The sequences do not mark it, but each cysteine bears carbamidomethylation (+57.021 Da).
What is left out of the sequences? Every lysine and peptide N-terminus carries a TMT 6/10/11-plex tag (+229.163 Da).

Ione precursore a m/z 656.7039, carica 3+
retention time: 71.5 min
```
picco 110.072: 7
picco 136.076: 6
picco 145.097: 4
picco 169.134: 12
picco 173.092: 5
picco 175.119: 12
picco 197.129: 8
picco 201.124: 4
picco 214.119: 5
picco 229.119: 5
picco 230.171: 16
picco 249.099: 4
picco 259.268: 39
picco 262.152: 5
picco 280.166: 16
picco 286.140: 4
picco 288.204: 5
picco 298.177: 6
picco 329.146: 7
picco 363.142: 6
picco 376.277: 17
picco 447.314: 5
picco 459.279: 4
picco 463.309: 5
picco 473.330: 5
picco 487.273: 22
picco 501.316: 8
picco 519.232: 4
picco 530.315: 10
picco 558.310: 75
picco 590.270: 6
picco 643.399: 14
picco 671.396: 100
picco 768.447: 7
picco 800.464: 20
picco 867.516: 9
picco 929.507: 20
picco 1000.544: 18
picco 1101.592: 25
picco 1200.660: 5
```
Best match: EGAALPVTAEEGINVIR, 99%
Explained intensity: 78%
Bonds covered: 11 of 16
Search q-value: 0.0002
Species: Bacillus subtilis
Observed mass: 1967.090 Da
Peaks accounted for:
175.119 y_1
288.204 y_2
501.316 y_4
800.464 y_7
929.507 y_8
1000.544 y_9
1101.592 y_10
1200.660 y_11
487.273 b_3
558.310 b_4
671.396 b_5
768.447 b_6
867.516 b_7
459.279 a_3
530.315 a_4
643.399 a_5
145.097 internal TA-CO
169.134 internal PV-CO
173.092 internal TA
197.129 internal PV
201.124 internal VT
214.119 internal NV
280.166 internal PVT-H2O
298.177 internal PVT
230.171 tag ion

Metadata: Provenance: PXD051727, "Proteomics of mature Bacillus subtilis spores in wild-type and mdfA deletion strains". Species sampled: Bacillus subtilis PY79. Recorded for this sample: strain: PY79; material: mature spores; extract: high pH reversed-phase peptide fraction; fraction: 2. Digestion of the proteins employed trypsin. Instrument for these spectra: Orbitrap Fusion.